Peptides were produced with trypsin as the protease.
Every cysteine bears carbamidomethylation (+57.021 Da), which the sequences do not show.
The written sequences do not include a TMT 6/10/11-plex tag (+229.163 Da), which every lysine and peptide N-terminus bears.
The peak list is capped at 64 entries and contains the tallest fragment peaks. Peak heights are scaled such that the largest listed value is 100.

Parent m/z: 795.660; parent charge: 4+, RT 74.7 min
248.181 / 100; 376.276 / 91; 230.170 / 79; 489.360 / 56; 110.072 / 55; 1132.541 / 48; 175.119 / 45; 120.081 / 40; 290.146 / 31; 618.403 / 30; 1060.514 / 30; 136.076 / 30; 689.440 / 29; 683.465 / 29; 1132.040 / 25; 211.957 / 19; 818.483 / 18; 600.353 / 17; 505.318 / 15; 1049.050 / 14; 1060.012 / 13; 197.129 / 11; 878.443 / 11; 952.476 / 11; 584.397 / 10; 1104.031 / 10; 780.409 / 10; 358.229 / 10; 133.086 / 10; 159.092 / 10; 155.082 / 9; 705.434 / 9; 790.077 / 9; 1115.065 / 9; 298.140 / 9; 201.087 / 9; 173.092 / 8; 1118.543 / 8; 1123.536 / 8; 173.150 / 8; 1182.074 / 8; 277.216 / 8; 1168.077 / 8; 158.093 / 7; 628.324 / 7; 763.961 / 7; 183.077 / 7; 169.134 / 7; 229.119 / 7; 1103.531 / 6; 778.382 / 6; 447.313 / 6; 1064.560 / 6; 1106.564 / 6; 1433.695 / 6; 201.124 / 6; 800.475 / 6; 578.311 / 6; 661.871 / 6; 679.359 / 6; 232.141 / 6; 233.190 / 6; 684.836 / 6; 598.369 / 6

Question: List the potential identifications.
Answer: QGYTTFEEVDRVTFTDSGVEAELK (99%)

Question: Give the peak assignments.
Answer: 120.08 immonium F, 136.08 immonium Y, 230.17 intact tag, 358.23 b1, 376.28 y1, 489.36 y2, 578.31 b3, 618.40 y3, 679.36 b4, 689.44 y4, 778.38 b11^2+, 780.41 b5, 800.48 y5-18, 818.48 y5, 878.44 b13^2+, 1060.01 b16^2+, 1060.51 b16^2+ 13C, 1103.53 b17^2+, 1104.03 b17^2+ 13C, 1123.54 b18-17^2+, 1132.04 b18^2+, 1132.54 b18^2+ 13C

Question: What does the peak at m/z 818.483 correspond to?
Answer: m/z 818.483 = y5; the last 5 residues (EAELK), charge 1+.

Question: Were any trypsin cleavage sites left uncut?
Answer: 1 missed, following R11.

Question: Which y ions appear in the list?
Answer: y1, y2, y3, y4 and y5.

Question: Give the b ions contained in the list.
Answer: b1, b3, b4, b5, b11, b13, b16, b17 and b18.